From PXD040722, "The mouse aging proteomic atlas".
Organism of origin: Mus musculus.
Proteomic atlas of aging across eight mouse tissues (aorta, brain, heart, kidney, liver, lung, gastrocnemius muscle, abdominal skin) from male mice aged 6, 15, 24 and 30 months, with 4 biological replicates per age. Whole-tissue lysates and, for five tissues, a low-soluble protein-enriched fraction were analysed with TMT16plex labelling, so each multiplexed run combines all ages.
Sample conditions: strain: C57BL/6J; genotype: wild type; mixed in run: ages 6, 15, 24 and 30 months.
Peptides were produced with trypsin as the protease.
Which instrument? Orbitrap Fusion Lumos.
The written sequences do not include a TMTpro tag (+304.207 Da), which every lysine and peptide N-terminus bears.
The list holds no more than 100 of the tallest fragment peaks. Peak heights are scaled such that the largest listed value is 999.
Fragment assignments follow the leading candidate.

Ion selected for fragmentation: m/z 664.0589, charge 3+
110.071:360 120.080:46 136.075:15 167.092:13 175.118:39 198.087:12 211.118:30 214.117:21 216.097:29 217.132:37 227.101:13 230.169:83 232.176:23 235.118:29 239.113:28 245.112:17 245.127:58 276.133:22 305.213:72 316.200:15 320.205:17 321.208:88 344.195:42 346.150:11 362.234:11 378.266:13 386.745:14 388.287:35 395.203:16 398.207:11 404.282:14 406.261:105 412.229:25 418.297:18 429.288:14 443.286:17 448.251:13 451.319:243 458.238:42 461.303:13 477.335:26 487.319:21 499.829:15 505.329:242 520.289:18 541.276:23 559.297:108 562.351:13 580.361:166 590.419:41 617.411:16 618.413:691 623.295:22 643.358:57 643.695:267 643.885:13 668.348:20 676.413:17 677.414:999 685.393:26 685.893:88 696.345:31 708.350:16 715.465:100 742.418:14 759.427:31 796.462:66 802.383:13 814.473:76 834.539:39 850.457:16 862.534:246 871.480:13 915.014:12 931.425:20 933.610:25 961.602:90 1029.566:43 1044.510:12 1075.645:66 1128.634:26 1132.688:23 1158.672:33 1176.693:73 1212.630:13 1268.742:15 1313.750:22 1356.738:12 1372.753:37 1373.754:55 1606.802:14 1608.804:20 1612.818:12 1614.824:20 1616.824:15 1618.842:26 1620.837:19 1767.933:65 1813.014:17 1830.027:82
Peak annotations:
- 451.32: y1 +K
- 580.36: y2 +E
- 677.41: y3 +P
- 814.47: y4 +H
- 1029.57: y6 +NT
- 1128.63: y7 +V
- 1372.75: y9 +PF
- 406.26: b1 +T
- 505.33: b2 +V
- 618.41: b3 +L
- 715.47: b4 +P
- 862.53: b5 +F
- 961.60: b6 +V
- 1075.65: b7 +N
- 1176.69: b8 +T
- 1313.75: b9 +H
- 562.35: y2-H2O
- 796.46: y4-H2O
- 487.32: b2-H2O
- 1158.67: b8-H2O
- 378.27: a1
- 477.34: a2
- 590.42: a3
- 834.54: a5
- 933.61: a6
- 198.09: internal-NT-H2O
- 211.12: internal-TH-CO
- 214.12: internal-VN
- 216.10: internal-NT
- 217.13: internal-PF-CO
- 227.10: internal-PE
- 235.12: internal-HP
- 239.11: internal-TH
- 245.13: internal-PF
- 344.20: internal-PFV
- 458.24: internal-PFVN
- 696.35: internal-PFVNTH
- 110.07: imm(H)
- 120.08: imm(F)
- 305.21: cleaved tag
- 1373.75: y9 13C
Match: TVLPFVNTHPEK
Chance of being right: 99%
Modified residues: only the fixed ones
Theoretical neutral mass: 1989.1544 Da
Precursor mass error: +0.2 ppm
Matched intensity: 72%
Backbone bonds with an ion: 11 of 11
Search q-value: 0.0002
From protein: Integrin beta-2 (Itgb2, P11835)
Order not fixed by the main ion series: none